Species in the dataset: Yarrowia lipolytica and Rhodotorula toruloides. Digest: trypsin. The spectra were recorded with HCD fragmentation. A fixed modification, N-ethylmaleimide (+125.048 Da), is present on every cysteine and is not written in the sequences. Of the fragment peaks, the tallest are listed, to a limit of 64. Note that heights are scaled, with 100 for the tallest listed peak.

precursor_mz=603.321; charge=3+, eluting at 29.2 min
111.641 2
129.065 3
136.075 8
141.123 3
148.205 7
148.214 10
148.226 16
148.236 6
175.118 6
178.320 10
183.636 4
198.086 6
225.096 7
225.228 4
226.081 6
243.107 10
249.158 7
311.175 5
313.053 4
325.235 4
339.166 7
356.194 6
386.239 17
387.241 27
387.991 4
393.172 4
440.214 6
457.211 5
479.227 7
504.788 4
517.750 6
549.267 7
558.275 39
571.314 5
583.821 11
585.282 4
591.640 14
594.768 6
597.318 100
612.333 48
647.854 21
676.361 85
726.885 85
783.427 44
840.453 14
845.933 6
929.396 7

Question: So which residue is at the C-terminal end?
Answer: That is arginine (R).

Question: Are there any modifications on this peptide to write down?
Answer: No.

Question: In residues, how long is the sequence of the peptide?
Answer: The peptide has 19 residues.

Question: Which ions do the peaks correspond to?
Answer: 175.118 y1+ +R | 504.788 y10++ | 583.821 y12++ +GT | 612.333 y13++ +G | 647.854 y14++ +A | 676.361 y15++ +G | 726.885 y16++ +T | 783.427 y17++ +L | 840.453 y18++ +N | 243.107 b2+ +QN | 356.194 b3+ +L | 225.096 b2-H2O+ | 226.081 b2-NH3+ | 339.166 b3-NH3+ | 440.214 b4-NH3+ | 597.318 parent-H2O+++ | 129.065 int(GA)

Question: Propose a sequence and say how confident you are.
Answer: QNLTGAGGTGAAGQVPPRR [firm, 99%]

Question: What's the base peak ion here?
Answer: m/z 597.318 is identified as parent-H2O+++, representing the whole peptide after loss of water.

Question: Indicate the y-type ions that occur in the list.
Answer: y1, y10, y12, y13, y14, y15, y16, y17 and y18.